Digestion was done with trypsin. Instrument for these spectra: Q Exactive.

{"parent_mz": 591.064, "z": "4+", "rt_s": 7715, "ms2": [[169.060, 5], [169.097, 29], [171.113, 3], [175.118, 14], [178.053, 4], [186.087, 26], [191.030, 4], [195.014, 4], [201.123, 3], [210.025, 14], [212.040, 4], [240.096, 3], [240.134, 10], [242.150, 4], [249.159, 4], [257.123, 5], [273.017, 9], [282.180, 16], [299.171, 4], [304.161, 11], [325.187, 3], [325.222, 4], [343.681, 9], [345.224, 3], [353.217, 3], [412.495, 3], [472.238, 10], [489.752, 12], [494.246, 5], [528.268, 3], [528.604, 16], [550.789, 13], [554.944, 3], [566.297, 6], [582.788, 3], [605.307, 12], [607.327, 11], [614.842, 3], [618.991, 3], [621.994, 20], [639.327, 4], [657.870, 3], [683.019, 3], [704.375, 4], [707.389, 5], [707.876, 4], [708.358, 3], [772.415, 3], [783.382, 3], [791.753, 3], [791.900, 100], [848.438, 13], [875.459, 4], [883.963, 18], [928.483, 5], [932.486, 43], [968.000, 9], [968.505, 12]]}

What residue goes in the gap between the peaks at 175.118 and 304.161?
The residue matching the gap of 129.043 is glutamate (E), residue mass 129.043.

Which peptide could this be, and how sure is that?
AGIGQAPALPAHLADLFEREER 99%

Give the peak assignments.
169.097 (int(AP)), 171.113 (int(GI)), 175.118 (y(1)), 186.087 (int(GQ)), 240.134 (int(APA)), 242.150 (b(3)), 257.123 (int(GQA)), 282.180 (int(PAL)), 299.171 (b(4)), 304.161 (y(2)), 353.217 (int(APAL)), 472.238 (y(11)³⁺), 489.752 (y(7)²⁺), 528.268 (y(13)³⁺), 582.788 (y(9)²⁺), 605.307 (int(PAHLAD)), 621.994 (y(16)³⁺), 639.327 (y(10)²⁺), 783.382 (y(13)-NH3²⁺), 791.900 (y(13)²⁺), 848.438 (y(14)²⁺), 875.459 (y(15)-NH3²⁺), 883.963 (y(15)²⁺), 932.486 (y(16)²⁺), 968.000 (y(17)²⁺), 968.505 (y(17)²⁺ 13C)

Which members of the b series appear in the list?
b3 and b4.

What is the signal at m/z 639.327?
The signal at m/z 639.327 is annotated y(10)²⁺: the last 10 residues (LADLFEREER), charge 2+.

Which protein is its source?
Threonine synthase (thrC, P29363), residues 423 to 444.

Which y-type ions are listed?
y1, y2, y7, y9, y10, y11, y13, y14, y15, y16 and y17.